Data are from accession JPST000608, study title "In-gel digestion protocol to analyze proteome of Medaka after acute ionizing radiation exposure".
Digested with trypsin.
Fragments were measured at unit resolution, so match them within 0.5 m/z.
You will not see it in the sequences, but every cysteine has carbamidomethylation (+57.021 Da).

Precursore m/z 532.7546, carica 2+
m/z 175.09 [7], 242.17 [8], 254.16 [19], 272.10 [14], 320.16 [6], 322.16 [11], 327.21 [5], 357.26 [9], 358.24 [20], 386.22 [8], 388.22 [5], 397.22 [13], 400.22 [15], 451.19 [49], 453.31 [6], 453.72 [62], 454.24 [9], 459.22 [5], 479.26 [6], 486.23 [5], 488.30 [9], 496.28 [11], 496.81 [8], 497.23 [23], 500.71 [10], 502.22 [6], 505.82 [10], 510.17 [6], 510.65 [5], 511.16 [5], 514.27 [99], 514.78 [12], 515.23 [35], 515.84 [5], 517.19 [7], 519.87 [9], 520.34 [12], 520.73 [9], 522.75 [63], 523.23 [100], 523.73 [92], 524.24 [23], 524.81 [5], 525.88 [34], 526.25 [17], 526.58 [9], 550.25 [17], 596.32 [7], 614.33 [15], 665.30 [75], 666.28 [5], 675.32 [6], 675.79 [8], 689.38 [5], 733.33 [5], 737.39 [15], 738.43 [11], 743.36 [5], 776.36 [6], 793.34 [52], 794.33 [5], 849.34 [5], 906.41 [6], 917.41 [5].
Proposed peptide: ASLQDVEM(ox)R
Match confidence: firm, 99%
Next best: none
Modified residues: oxidation on M8 | Elemental formula: C42H73N13O17S | Matched intensity: 43% | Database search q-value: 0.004
Assignments:
precursor-H2O++	523.73
y5	665.30
y7++	453.72
y6	793.34
y3	451.19
b5-H2O or y8++	497.23
b3-H2O	254.16
y4	550.25
b4	400.22
b6	614.33
b3	272.10
y6++	397.22
y2	322.16
b6-H2O	596.32
y1	175.09
y6-NH3	776.36
y7	906.41
y5 isotope	666.28
b7	743.36
y6 isotope	794.33